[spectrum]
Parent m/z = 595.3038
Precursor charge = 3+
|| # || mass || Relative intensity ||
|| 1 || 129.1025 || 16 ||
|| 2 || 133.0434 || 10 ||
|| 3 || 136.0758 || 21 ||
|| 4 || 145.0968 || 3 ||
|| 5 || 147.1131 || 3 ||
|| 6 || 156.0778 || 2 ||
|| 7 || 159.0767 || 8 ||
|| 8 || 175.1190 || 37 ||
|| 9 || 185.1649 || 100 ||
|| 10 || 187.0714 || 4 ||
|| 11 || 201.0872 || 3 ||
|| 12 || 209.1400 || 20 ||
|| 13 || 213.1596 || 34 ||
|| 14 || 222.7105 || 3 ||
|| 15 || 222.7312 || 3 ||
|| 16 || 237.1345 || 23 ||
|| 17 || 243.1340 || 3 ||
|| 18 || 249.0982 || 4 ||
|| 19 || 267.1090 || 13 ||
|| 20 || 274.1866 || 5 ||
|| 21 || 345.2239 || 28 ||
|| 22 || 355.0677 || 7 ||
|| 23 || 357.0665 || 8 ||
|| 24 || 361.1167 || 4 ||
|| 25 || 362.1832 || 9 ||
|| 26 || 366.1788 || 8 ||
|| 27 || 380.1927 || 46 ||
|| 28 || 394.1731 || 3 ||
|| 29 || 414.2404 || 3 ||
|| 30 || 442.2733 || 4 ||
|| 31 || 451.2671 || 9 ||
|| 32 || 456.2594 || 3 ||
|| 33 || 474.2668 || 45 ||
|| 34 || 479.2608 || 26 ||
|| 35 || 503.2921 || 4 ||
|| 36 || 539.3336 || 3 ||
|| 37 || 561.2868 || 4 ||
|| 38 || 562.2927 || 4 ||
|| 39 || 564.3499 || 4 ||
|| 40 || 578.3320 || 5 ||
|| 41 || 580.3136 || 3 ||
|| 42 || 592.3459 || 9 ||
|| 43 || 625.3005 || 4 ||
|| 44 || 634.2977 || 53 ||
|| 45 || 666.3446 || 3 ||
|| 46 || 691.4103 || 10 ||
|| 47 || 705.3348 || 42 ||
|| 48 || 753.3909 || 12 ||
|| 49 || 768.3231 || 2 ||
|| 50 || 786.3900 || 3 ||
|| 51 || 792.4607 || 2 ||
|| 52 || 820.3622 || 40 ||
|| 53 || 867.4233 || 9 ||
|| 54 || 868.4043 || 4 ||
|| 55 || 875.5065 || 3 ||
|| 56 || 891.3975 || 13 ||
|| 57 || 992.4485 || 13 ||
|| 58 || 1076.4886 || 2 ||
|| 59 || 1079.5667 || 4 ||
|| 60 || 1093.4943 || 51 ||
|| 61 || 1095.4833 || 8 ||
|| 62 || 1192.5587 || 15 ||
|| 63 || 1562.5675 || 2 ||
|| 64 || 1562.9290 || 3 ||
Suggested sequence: IVLEHVTTADAC[Carbamidomethyl]EAVR - 0.99
Formula: C75H126N22O26S | Monoisotopic mass: 1782.8934 Da | Precursor error: -2.2 ppm | Matched intensity: 81% | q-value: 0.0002 | Source protein: dihydroorotase (BJF96_g4470, A0A2J8CJX2) | Position in protein: 170-185
Peak annotations:
immonium C(cam) 133.0434
internal AD-CO 159.0767
y1 175.1190
a2 185.1649
internal AD 187.0714
internal EA 201.0872
internal HV-CO 209.1400
b2 213.1596
internal HV 237.1345
internal LE 243.1340
internal EH-H2O 249.0982
internal EH 267.1090
y2 274.1866
y3 345.2239
internal AC[Carbamidomethyl]E 361.1167
internal LEH-H2O 362.1832
internal EHV 366.1788
internal LEH 380.1927
y4-H2O 456.2594
y4 474.2668
internal VLEH 479.2608
a5 564.3499
b5 592.3459
y5 634.2977
b6 691.4103
y6 705.3348
b7 792.4607
y7 820.3622
b8-H2O 875.5065
y8 891.3975
y9 992.4485
b10 1079.5667
y10 1093.4943
y11 1192.5587

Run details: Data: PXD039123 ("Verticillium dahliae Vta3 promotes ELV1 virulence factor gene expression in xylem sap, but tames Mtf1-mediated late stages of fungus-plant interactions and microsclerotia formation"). The biological source of the sample is Verticillium dahliae JR2. Recorded for this sample: strain: JR2; material: mycelium; medium: potato dextrose medium; time: 5 days growth; extract: GFP-Trap pull-down eluate. enzyme=trypsin. Note that the instrument was Q Exactive HF. Fragment peaks have been charge-reduced to 1+ wherever their charge could be determined.